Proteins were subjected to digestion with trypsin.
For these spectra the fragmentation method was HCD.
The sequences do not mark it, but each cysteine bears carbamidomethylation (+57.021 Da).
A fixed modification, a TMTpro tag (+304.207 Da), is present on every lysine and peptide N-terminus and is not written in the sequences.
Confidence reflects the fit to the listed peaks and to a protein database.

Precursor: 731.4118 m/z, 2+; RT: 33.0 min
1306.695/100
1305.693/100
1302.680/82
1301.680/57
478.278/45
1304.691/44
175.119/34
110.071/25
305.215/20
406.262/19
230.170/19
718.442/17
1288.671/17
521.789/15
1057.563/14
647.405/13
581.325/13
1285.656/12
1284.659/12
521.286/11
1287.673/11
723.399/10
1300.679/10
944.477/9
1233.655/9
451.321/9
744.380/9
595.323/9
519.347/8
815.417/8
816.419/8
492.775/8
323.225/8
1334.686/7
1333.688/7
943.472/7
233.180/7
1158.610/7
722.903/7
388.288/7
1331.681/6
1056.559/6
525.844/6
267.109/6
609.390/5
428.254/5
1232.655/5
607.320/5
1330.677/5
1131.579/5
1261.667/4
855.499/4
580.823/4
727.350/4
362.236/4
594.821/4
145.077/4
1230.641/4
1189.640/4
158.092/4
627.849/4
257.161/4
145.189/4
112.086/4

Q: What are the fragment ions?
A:
immonium H 110.071
immonium R-NH3 112.086
y1-NH3+ 158.092
y1+ 175.119
y2-NH3+ 257.161
whole tag 305.215
b1+ 406.262
b5++ 428.254
y4+ 478.278
b6++ 492.775
b2+ 519.347
b7++ 521.286
b8++ 594.821
y5+ 607.320
b3+ 647.405
b4+ 718.442
prec-NH3++ 722.903
prec-NH3++ 13C 723.399
y6-NH3+ 727.350
y6+ 744.380
y7+ 815.417
y7+ 13C 816.419
b5+ 855.499
y8+ 943.472
y9+ 1056.559

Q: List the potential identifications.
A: TIQAHEGFVR
Certainty: very high